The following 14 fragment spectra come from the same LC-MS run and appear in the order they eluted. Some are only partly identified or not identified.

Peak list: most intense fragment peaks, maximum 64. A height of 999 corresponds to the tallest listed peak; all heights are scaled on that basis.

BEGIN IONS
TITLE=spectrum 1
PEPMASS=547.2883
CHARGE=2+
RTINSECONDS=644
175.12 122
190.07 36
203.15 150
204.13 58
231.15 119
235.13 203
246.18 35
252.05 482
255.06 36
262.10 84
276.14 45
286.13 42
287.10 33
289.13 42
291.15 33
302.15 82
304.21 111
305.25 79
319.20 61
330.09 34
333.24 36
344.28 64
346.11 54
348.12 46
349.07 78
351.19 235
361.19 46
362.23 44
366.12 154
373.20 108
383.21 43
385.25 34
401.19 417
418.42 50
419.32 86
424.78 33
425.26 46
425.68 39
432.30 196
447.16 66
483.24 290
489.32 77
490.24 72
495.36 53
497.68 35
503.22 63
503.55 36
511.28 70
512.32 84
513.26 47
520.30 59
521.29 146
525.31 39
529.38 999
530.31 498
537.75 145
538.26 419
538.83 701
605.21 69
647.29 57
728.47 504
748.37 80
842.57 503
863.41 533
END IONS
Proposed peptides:
  NHNPAIATAGK (98%)
Calculated mass: 1092.5676 Da | Protein: 3-oxoacid CoA-transferase (AB1Y20_008429, A0AB34IT38) | Protein positions: 216-226 | Species: Prymnesium parvum
What each peak is: 447.16 is y5; 728.47 is y8 +PAI; 842.57 is y9 +N; 252.05 is b2 +NH; 366.12 is b3 +N; 647.29 is b6 +PAI; 235.13 is b2-NH3; 348.12 is b3-H2O; 349.07 is b3-NH3; 538.26 is parent-H2O 2+

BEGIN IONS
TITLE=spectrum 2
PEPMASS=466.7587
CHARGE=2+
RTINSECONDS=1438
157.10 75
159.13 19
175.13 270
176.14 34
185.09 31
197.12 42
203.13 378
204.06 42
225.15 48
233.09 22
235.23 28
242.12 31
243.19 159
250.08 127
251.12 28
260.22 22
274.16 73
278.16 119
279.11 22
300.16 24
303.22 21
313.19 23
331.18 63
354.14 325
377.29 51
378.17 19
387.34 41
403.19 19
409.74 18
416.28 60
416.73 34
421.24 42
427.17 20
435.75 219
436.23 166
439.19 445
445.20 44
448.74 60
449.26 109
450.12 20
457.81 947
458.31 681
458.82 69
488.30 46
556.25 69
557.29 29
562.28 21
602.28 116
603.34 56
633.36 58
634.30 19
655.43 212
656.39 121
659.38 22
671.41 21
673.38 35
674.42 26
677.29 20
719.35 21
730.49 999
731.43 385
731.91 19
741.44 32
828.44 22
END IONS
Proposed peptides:
  TTGANTLVR (99%)
Calculated mass: 931.5087 Da | Protein: CCT-theta (AB1Y20_011007, A0AB34IKJ1) | Protein positions: 333-341 | Species: Prymnesium parvum
What each peak is: 274.16 is y2 +VR; 387.34 is y3 +L; 488.30 is y4 +T; 602.28 is y5 +N; 673.38 is y6 +A; 730.49 is y7 +G; 416.28 is y8 2+ +T; 203.13 is b2 +TT; 260.22 is b3 +G; 331.18 is b4 +A; 445.20 is b5 +N; 659.38 is b7 +TL; 157.10 is y1-H2O; 655.43 is y6-H2O; 185.09 is b2-H2O; 242.12 is b3-H2O; 313.19 is b4-H2O; 427.17 is b5-H2O; 741.44 is b8-NH3; 303.22 is a4; 175.13 is y1 or a2; 457.81 is parent-H2O 2+; 603.34 is y5 iso1; 731.43 is y7 iso1

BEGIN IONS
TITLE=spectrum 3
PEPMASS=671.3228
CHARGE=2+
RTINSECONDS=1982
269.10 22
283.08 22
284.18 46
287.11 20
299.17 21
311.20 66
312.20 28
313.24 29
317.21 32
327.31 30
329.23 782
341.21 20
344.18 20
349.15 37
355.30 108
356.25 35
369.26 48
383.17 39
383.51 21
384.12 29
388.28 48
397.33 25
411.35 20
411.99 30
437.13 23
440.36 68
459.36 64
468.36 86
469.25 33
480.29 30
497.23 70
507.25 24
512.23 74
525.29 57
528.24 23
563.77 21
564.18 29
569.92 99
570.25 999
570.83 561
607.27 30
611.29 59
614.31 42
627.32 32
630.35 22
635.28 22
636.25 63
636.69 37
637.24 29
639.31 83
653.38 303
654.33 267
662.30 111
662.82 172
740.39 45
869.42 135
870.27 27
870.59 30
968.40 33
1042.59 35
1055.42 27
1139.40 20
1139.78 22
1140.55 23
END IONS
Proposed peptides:
  GGTASVEEVEHAR (90%)
Calculated mass: 1340.6321 Da | Protein: Uncharacterized protein (AB1Y20_016408, A0AB34IF34) | Protein positions: 383-395 | Species: Prymnesium parvum
What each peak is: 383.17 is y3 +HAR; 512.23 is y4 +E; 611.29 is y5 +V; 740.39 is y6 +E; 869.42 is y7 +E; 968.40 is y8 +V; 1055.42 is y9 +S; 287.11 is b4; 269.10 is b4-H2O; 662.30 is parent-H2O 2+; 870.27 is y7 iso1

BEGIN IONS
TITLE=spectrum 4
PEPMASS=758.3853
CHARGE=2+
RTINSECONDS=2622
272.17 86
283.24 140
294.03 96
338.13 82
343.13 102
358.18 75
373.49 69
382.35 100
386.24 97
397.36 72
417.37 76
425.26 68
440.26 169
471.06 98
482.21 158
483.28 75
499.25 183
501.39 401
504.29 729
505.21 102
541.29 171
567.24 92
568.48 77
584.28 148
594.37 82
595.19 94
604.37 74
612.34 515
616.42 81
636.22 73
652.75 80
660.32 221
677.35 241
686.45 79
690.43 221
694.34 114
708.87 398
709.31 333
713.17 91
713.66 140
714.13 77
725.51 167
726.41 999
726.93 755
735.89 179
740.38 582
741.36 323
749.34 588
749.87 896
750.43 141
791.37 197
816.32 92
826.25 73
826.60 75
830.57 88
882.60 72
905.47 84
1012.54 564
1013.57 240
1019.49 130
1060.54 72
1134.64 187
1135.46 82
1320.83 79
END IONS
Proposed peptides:
  VPGKDDITGEPLM(ox)K (99%)
Calculated mass: 1514.7650 Da | Protein: Adenylate kinase active site lid domain-containing protein (AB1Y20_012175, A0AB34IQF8) | Protein positions: 161-174 | Species: Prymnesium parvum
What each peak is: 504.29 is y4; 690.43 is y6 +GE; 791.37 is y7 +T; 1019.49 is y9 +DI; 1134.64 is y10 +D; 660.32 is y12 2+ +GK; 708.87 is y13 2+ +P; 382.35 is b4; 612.34 is b6 +DD; 725.51 is b7 +I; 826.60 is b8 +T; 1012.54 is b10 +GE; 616.42 is y5-NH3; 594.37 is b6-H2O; 584.28 is a6; 749.34 is parent-H2O 2+; 505.21 is y4 iso1; 1013.57 is b10 iso1; 1135.46 is y10 iso1

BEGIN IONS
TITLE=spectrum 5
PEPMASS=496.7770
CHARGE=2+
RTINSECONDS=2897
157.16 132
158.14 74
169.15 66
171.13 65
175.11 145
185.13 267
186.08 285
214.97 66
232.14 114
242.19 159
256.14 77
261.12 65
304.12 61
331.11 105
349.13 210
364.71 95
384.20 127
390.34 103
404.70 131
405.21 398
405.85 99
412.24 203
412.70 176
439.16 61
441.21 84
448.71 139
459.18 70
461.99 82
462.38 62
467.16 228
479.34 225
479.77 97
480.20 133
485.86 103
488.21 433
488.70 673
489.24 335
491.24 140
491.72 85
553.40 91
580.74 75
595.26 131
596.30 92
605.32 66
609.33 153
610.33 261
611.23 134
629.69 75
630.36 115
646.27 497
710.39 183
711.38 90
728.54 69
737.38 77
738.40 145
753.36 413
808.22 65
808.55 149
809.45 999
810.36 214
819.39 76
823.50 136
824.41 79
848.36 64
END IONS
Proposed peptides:
  AIAQGYTLR (90%)
Calculated mass: 991.5451 Da | Protein: Letm1 RBD domain-containing protein (AB1Y20_005196, A0AB34J563) | Protein positions: 472-480 | Species: Prymnesium parvum
What each peak is: 175.11 is y1 +R; 609.33 is y5; 737.38 is y6 +Q; 808.55 is y7 +A; 405.21 is y7 2+; 185.13 is b2 +AI; 256.14 is b3 +A; 384.20 is b4 +Q; 441.21 is b5 +G; 157.16 is a2 or y1-H2O; 488.21 is parent-H2O 2+; 488.70 is parent-NH3 2+

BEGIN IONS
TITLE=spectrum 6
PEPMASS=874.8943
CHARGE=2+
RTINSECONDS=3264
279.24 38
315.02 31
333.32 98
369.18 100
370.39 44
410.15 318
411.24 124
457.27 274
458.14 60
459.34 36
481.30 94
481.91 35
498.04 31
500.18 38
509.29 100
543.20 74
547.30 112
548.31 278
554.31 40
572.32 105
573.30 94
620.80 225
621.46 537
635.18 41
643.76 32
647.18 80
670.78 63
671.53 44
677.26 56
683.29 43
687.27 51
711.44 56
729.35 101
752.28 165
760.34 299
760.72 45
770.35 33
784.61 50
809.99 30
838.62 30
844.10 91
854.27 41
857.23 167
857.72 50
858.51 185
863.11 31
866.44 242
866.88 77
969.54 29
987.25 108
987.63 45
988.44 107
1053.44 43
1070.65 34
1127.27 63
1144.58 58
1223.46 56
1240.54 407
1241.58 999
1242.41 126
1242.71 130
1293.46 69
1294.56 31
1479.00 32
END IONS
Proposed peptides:
  MDYVPGVDGKDDGQPR (90%)
Calculated mass: 1747.7835 Da | Protein: NAD-dependent epimerase/dehydratase domain-containing protein (AB1Y20_002882, A0AB34J9V3) | Protein positions: 204-219 | Species: Prymnesium parvum
What each peak is: 457.27 is y4; 572.32 is y5 +D; 687.27 is y6 +D; 1240.54 is y12; 620.80 is y12 2+; 752.28 is y14 2+ +YV; 410.15 is b3 +MDY; 509.29 is b4 +V; 554.31 is y5-H2O; 969.54 is y9-H2O; 481.30 is a4; 411.24 is b3 iso1; 458.14 is y4 iso1

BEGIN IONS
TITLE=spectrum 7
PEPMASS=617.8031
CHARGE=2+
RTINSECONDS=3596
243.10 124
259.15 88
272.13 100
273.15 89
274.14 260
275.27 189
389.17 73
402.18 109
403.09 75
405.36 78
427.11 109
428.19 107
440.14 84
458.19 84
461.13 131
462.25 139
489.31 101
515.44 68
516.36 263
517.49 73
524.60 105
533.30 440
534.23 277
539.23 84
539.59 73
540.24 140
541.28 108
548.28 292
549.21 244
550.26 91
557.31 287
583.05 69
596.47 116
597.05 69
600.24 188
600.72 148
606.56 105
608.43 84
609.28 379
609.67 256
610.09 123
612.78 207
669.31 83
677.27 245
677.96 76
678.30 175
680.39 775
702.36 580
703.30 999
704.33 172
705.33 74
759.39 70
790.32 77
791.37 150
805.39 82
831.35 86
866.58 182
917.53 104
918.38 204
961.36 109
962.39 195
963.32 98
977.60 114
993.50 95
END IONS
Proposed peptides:
  FGISQPDTDVR (98%)
Calculated mass: 1233.5990 Da | Protein: Uncharacterized protein (AB1Y20_016518, A0AB34IAV8) | Protein positions: 1046-1056 | Species: Prymnesium parvum
What each peak is: 274.14 is y2 +VR; 389.17 is y3 +D; 702.36 is y6 +PDT; 917.53 is y8 +SQ; 405.36 is b4; 533.30 is b5 +Q; 961.36 is b9; 515.44 is b5-H2O; 609.28 is parent-H2O 2+

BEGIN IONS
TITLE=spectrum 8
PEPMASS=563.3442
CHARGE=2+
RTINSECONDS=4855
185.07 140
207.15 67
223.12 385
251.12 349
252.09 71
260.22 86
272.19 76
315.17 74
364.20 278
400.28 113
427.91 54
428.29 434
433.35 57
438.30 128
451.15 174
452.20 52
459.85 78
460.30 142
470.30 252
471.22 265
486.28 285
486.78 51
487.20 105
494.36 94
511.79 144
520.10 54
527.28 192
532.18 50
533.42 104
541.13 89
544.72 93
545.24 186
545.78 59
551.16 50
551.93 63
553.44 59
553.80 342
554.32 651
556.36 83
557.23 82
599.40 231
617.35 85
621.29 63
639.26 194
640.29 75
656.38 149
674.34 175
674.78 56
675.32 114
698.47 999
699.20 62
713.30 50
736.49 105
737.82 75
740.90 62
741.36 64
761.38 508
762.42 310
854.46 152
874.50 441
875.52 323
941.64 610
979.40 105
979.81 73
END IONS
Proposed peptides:
  AISGVVEPLLK (99%)
Calculated mass: 1124.6805 Da | Protein: Ribosomal RNA-processing protein 1 homolog (AB1Y20_018773, A0AB34JSD1) | Protein positions: 223-233 | Species: Prymnesium parvum
What each peak is: 260.22 is y2 +LK; 470.30 is y4 +PL; 599.40 is y5 +E; 698.47 is y6 +V; 854.46 is y8 +GV; 427.91 is y8 2+; 941.64 is y9 +S; 471.22 is y9 2+; 185.07 is b2 +AI; 272.19 is b3 +S; 428.29 is b5 +GV; 527.28 is b6 +V; 656.38 is b7 +E; 400.28 is a5; 554.32 is parent-H2O 2+

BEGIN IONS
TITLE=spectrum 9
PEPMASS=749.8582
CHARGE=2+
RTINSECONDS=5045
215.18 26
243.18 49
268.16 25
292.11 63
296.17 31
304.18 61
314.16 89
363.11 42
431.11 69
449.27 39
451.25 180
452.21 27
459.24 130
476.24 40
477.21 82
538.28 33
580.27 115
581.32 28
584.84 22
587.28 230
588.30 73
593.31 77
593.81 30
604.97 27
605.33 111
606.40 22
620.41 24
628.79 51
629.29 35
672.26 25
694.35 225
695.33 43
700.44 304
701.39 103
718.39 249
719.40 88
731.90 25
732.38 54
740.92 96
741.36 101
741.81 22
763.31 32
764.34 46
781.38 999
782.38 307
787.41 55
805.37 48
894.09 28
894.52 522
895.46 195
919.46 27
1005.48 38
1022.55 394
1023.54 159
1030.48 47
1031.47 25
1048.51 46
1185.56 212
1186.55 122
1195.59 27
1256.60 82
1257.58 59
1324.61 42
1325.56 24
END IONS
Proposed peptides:
  ELAYQISNEFER (99%)
Calculated mass: 1497.7100 Da | Protein: RNA helicase (AB1Y20_005435, A0AB34J456) | Protein positions: 119-130 | Species: Prymnesium parvum
What each peak is: 304.18 is y2 +ER; 451.25 is y3 +F; 580.27 is y4 +E; 694.35 is y5 +N; 781.38 is y6 +S; 894.52 is y7 +I; 1022.55 is y8 +Q; 1185.56 is y9 +Y; 593.31 is y9 2+; 1256.60 is y10 +A; 628.79 is y10 2+; 243.18 is b2 +EL; 314.16 is b3 +A; 477.21 is b4 +Y; 605.33 is b5 +Q; 718.39 is b6 +I; 805.37 is b7 +S; 919.46 is b8 +N; 1048.51 is b9 +E; 1195.59 is b10 +F; 1324.61 is b11 +E; 763.31 is y6-H2O; 764.34 is y6-NH3; 1005.48 is y8-NH3; 296.17 is b3-H2O; 459.24 is b4-H2O; 587.28 is b5-H2O; 700.44 is b6-H2O; 787.41 is b7-H2O; 1030.48 is b9-H2O; 215.18 is a2; 449.27 is a4; 740.92 is parent-H2O 2+; 452.21 is y3 iso1; 581.32 is y4 iso1; 606.40 is b5 iso1; 695.33 is y5 iso1; 719.40 is b6 iso1; 782.38 is y6 iso1; 895.46 is y7 iso1; 1023.54 is y8 iso1; 1186.55 is y9 iso1; 1257.58 is y10 iso1; 1325.56 is b11 iso1

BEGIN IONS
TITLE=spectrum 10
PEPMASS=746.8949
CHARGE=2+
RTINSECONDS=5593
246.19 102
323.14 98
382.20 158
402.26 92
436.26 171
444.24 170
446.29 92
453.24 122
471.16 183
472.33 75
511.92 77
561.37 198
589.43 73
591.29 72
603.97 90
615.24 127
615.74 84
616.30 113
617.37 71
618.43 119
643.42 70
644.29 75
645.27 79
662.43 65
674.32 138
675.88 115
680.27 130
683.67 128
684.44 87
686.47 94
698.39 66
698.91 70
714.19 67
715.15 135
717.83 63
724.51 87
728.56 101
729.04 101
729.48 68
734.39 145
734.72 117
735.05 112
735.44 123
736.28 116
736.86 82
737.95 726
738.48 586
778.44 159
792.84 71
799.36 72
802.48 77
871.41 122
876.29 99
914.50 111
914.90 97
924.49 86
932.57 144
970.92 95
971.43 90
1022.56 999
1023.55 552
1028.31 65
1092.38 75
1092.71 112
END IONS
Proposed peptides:
  QAASLPFTQFGAVR (60%)
  none of these (40%)
What each peak is: 402.26 is y4; 778.44 is y7 +TQF; 1022.56 is y9 +PF; 511.92 is y9 2+; 471.16 is b5; 715.15 is b7 +PF; 453.24 is b5-H2O; 698.39 is b7-NH3; 799.36 is b8-NH3; 737.95 is parent-H2O 2+; 472.33 is b5 iso1; 1023.55 is y9 iso1

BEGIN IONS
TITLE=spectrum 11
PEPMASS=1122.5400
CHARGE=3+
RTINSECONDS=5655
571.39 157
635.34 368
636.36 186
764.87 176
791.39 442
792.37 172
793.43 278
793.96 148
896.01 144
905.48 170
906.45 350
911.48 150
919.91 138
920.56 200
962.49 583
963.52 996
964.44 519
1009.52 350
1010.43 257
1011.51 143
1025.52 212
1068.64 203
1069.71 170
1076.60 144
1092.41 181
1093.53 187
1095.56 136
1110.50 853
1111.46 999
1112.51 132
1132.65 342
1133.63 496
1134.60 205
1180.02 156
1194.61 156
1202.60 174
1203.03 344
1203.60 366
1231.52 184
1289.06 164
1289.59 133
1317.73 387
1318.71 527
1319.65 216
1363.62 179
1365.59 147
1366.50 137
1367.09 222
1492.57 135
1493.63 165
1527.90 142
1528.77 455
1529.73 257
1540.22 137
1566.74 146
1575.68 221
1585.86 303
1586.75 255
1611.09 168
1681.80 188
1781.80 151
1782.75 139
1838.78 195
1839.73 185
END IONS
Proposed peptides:
  TPGHPEFGWTPGVESTTGPLGQGIGNGVGM(ox)AAAAK (90%)
Calculated mass: 3364.6146 Da | Protein: Transketolase (AB1Y20_001619, A0AB34K965) | Protein positions: 143-177 | Species: Prymnesium parvum
What each peak is: 635.34 is y7; 791.39 is y9 +GV; 905.48 is y10 +N; 962.49 is y11 +G; 1132.65 is y13 +GI; 1317.73 is y15 +GQ; 1527.90 is y17 +PL; 764.87 is y17 2+; 1009.52 is b9; 1110.50 is b10 +T; 1363.62 is b13 +PGV; 1492.57 is b14 +E; 1781.80 is b17 +STT; 1838.78 is b18 +G; 919.91 is b18 2+; 1203.03 is b24 2+; 1231.52 is b25 2+ +G; 636.36 is y7 iso1; 792.37 is y9 iso1; 1010.43 is b9 iso1; 1782.75 is b17 iso1; 1839.73 is b18 iso1

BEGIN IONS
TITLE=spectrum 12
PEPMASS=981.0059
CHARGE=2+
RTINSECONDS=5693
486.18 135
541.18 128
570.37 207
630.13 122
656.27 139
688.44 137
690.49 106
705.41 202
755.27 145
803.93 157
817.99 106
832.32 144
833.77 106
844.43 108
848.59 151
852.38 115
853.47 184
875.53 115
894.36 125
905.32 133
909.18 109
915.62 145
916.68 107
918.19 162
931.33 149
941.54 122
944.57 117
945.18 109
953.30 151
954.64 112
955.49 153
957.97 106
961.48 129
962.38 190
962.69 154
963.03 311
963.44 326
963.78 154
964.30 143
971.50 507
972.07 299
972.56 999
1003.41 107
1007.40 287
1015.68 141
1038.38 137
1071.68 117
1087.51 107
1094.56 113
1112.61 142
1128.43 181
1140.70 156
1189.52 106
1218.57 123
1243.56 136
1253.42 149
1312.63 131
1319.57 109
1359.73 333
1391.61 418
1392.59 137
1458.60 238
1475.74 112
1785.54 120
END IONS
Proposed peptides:
  GLGQFVSGSGVPSFAPSAPAK (90%)
Calculated mass: 1960.0054 Da | Protein: Uncharacterized protein (AB1Y20_020897, A0AB34JVZ4) | Protein positions: 1299-1319 | Species: Prymnesium parvum
What each peak is: 570.37 is y6; 875.53 is y9 +SFA; 1071.68 is y11 +VP; 1128.43 is y12 +G; 1359.73 is y15 +SGS; 1458.60 is y16 +V; 1391.61 is b15; 955.49 is y10-NH3; 486.18 is b5-NH3; 972.07 is parent-H2O 2+; 1392.59 is b15 iso1

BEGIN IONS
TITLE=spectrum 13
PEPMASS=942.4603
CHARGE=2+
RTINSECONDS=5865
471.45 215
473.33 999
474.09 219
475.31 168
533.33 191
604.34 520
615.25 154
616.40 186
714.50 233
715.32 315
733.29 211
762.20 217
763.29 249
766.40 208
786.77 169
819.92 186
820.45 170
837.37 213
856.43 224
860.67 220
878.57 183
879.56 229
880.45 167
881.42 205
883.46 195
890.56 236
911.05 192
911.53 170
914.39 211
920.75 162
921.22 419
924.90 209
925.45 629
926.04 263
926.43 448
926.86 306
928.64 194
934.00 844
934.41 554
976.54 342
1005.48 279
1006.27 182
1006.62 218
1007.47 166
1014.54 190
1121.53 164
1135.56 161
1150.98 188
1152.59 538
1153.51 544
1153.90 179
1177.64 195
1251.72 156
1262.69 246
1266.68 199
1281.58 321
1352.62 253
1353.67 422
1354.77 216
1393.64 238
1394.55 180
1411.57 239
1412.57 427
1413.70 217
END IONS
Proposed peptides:
  FVADVSIFDGTQMPAGTK (90%)
Calculated mass: 1882.9135 Da | Protein: PB1 domain-containing protein (AB1Y20_000513, A0AB34KAM6) | Protein positions: 408-425 | Species: Prymnesium parvum
What each peak is: 473.33 is y5; 604.34 is y6 +M; 890.56 is y9 +GTQ; 1005.48 is y10 +D; 1152.59 is y11 +F; 1352.62 is y13 +SI; 879.56 is b8; 1411.57 is b13; 714.50 is b7-H2O; 976.54 is b9-H2O; 1262.69 is b12-H2O; 1393.64 is b13-H2O; 880.45 is b8 iso1; 1394.55 is b13-H2O iso1

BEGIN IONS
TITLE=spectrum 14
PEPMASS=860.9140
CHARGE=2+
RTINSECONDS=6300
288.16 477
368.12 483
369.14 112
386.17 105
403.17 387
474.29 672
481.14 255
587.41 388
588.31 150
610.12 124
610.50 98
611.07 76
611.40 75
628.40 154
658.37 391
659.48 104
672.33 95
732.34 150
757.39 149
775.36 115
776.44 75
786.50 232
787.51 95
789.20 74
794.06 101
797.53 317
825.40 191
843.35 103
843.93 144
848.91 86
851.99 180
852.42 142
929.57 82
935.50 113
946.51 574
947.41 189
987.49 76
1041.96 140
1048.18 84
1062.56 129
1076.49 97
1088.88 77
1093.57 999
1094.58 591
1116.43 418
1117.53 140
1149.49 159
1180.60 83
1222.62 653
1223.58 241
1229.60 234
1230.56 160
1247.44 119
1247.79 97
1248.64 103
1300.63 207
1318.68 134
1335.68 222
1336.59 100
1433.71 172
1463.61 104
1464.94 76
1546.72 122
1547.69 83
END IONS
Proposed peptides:
  EQQLEFC(cam)QALADLR (99%)
Calculated mass: 1719.8250 Da | Protein: Uncharacterized protein (AB1Y20_016686, A0AB34IAK7) | Protein positions: 1276-1289 | Species: Prymnesium parvum
What each peak is: 288.16 is y2 +LR; 403.17 is y3 +D; 474.29 is y4 +A; 587.41 is y5 +L; 658.37 is y6 +A; 786.50 is y7 +Q; 946.51 is y8 +C(cam); 1093.57 is y9 +F; 1222.62 is y10 +E; 1335.68 is y11 +L; 1463.61 is y12 +Q; 732.34 is y12 2+; 386.17 is b3 +EQQ; 628.40 is b5 +LE; 775.36 is b6 +F; 935.50 is b7 +C(cam); 1318.68 is b11; 1433.71 is b12 +D; 1546.72 is b13 +L; 368.12 is b3-H2O; 757.39 is b6-H2O; 1116.43 is b9-H2O; 1229.60 is b10-H2O; 1300.63 is b11-H2O; 851.99 is parent-H2O 2+; 588.31 is y5 iso1; 659.48 is y6 iso1; 776.44 is b6 iso1; 787.51 is y7 iso1; 947.41 is y8 iso1; 1094.58 is y9 iso1; 1223.58 is y10 iso1; 1336.59 is y11 iso1; 1547.69 is b13 iso1

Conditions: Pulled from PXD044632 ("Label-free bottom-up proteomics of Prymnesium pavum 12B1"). Sample: Prymnesium parvum. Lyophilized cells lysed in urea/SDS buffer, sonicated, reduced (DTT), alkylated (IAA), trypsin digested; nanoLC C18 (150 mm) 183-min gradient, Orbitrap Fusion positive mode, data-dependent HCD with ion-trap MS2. Conditions of this sample: strain: 12B1; material: lyophilized cell pellet; extract: tryptic peptides (urea/SDS lysate). Enzyme: trypsin. For these measurements the instrument was Orbitrap Fusion and fragmentation was done by CID. Expect fragment mass errors of up to 0.5 m/z.